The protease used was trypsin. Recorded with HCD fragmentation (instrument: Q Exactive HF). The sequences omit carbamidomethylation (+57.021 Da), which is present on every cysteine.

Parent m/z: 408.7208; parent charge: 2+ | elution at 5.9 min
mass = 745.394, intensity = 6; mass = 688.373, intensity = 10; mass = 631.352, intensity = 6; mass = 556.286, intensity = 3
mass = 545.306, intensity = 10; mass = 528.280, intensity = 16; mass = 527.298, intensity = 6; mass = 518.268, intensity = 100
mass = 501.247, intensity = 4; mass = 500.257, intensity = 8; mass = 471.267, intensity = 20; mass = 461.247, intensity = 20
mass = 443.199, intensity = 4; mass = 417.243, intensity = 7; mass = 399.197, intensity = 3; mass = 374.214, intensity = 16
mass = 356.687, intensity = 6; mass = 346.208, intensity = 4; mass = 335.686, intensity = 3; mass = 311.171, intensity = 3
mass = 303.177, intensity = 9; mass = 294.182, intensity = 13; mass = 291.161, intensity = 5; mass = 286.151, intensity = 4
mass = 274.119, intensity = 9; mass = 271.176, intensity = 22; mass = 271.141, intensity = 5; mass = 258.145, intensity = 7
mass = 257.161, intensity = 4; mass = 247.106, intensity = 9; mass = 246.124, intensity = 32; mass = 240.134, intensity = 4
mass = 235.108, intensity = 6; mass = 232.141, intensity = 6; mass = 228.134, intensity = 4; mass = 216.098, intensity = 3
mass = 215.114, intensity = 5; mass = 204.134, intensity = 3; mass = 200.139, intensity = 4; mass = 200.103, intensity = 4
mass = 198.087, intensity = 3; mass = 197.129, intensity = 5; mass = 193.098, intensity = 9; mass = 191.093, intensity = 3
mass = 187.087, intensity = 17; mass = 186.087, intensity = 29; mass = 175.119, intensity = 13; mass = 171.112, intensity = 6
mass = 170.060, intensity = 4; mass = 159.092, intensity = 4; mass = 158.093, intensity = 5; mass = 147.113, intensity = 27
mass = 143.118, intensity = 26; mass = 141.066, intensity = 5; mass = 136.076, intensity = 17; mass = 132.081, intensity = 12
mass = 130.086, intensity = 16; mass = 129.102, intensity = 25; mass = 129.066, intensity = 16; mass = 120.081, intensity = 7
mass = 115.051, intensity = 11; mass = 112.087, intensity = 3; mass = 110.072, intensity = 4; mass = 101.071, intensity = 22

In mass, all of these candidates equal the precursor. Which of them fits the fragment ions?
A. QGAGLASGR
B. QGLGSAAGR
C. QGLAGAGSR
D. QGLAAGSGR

B; QGLGSAAGR. The b and y ion matches total 5 for A, 9 for B, 5 for C and 6 for D.

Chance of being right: 0.99
Peak labels: a1+ at 101.07 | immonium R-NH3 at 112.09 | int. AG at 129.07 | int. GL-CO at 143.12 | a2+ at 158.09 | int. GL at 171.11 | y1+ at 175.12 | b2+ at 186.09 | int. GSA-H2O at 198.09 | int. AAG at 200.10 | y2-NH3+ at 215.11 | int. GSA at 216.10 | int. GLG at 228.13 | y2+ at 232.14 | int. LGS-H2O at 240.13 | int. LGS at 258.15 | a3+ at 271.18 | y3-NH3+ at 286.15 | y3+ at 303.18 | y8-H2O++ at 335.69 | y4+ at 374.21 | y5+ at 461.25 | y6-H2O+ at 500.26 | y6-NH3+ at 501.25 | y6+ at 518.27 | y7+ at 631.35 | y8+ at 688.37